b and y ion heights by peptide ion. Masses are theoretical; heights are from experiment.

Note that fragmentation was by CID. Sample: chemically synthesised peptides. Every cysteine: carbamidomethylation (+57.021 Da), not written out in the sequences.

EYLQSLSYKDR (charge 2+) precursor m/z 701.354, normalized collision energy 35
(290.146,6) y2,
(293.113,14) b2,
(334.672,1) y5++,
(391.214,1) y6++,
(406.197,6) b3,
(418.241,9) y3,
(434.730,3) y7++,
(498.759,8) y8++,
(534.256,2) b4,
(555.301,31) y9++,
(556.785,1) b9++,
(581.304,17) y4,
(614.298,1) b10++,
(621.288,3) b5,
(636.833,29) y10++,
(668.336,100) y5,
(734.372,2) b6,
(781.420,28) y6,
(821.404,2) b7,
(868.452,80) y7,
(984.467,1) b8,
(996.511,40) y8,
(1109.595,14) y9,
(1112.562,1) b9,
(1227.589,17) b10,
(1272.658,1) y10

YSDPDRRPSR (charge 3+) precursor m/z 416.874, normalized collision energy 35
(131.579,1) y2++,
(175.119,3) y1,
(251.103,5) b2,
(258.156,4) y4++,
(336.207,100) y5++,
(359.204,6) y3,
(366.130,40) b3,
(393.720,8) y6++,
(442.246,85) y7++,
(445.709,3) b7++,
(463.182,2) b4,
(494.236,2) b8++,
(499.760,8) y8++,
(515.305,3) y4,
(543.276,5) y9++,
(578.209,33) b5,
(671.406,1) y5,
(734.310,1) b6

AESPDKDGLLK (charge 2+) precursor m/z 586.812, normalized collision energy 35
(201.087,3) b2,
(260.197,2) y2,
(273.168,1) y5++,
(288.119,3) b3,
(314.650,1) b6++,
(337.216,1) y6++,
(373.281,1) y3,
(385.172,1) b4,
(394.729,1) y7++,
(430.302,10) y4,
(443.256,14) y8++,
(457.217,1) b9++,
(486.772,100) y9++,
(500.199,1) b5,
(513.759,1) b10++,
(545.329,3) y5,
(551.293,2) y10++,
(628.294,1) b6,
(673.424,5) y6,
(743.321,7) b7,
(788.451,2) y7,
(800.342,1) b8,
(885.504,16) y8,
(913.426,3) b9,
(972.536,8) y9,
(1026.510,7) b10,
(1101.579,1) y10

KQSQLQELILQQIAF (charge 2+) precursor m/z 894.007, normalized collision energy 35
(257.161,1) b2,
(344.193,1) b3,
(350.207,1) y3,
(472.251,3) b4,
(478.264,10) b8++,
(478.266,10) y4,
(534.806,2) b9++,
(585.336,12) b5,
(591.348,3) b10++,
(606.325,12) y5,
(655.377,14) b11++,
(713.394,15) b6,
(719.407,86) b12++,
(719.409,86) y6,
(775.949,100) b13++,
(811.467,42) b14++,
(832.493,12) y7,
(842.437,17) b7,
(945.577,7) y8,
(955.521,35) b8,
(1068.605,99) b9,
(1074.619,4) y9,
(1181.689,52) b10,
(1202.678,6) y10,
(1309.747,37) b11,
(1315.762,3) y11,
(1437.806,10) b12,
(1443.821,1) y12,
(1530.853,2) y13,
(1550.890,1) b13,
(1658.911,1) y14

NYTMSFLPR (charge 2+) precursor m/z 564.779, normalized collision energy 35
(175.119,1) y1,
(272.172,28) y2,
(278.114,34) b2,
(310.182,1) y5++,
(375.702,1) y6++,
(379.161,12) b3,
(385.256,18) y3,
(426.226,1) y7++,
(507.758,5) y8++,
(510.202,4) b4,
(532.324,14) y4,
(597.234,5) b5,
(619.356,35) y5,
(744.302,5) b6,
(750.397,40) y6,
(851.444,100) y7,
(857.386,17) b7,
(954.439,1) b8,
(1014.508,1) y8